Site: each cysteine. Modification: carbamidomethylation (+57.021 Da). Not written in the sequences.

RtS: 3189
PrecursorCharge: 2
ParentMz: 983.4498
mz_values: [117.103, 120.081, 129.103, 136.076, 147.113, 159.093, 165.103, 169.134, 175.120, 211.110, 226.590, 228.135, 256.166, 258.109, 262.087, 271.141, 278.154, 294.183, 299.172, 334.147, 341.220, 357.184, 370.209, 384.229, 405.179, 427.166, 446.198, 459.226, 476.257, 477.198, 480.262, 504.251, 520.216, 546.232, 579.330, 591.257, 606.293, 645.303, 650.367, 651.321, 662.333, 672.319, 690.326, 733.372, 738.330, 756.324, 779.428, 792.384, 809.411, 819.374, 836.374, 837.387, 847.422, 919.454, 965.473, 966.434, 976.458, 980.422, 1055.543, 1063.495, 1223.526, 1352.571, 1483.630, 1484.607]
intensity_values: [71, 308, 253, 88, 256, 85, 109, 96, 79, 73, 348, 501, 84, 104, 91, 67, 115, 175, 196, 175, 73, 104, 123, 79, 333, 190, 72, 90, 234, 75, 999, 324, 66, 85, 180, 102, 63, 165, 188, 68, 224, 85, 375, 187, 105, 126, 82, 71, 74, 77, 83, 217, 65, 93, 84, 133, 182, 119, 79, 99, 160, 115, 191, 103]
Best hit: VQAALMECSENPMNIMK [very strong]
Formula: C80H136N22O27S4
Share of listed intensity explained: 25%
Bond coverage: 11 of 16
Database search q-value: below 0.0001
Fragment annotation: 129.10 is y1-H2O, 147.11 is y1, 211.11 is b2-NH3, 228.14 is b2, 256.17 is int. AAL, 271.14 is int. QAA, 278.15 is y2, 299.17 is b3, 370.21 is b4, 733.37 is y6, 847.42 is y7, 976.46 is y8, 1063.50 is y9, 1223.53 is y10, 1352.57 is y11

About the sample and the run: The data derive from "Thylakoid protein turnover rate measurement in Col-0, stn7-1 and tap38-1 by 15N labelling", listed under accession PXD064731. Organism(s): Arabidopsis thaliana. Experimental condition: strain: Col-0; genotype: wild type; treatment: 15N metabolic labelling. Peptides were generated by digestion with trypsin. Which instrument and fragmentation? Orbitrap Exploris 240 and HCD.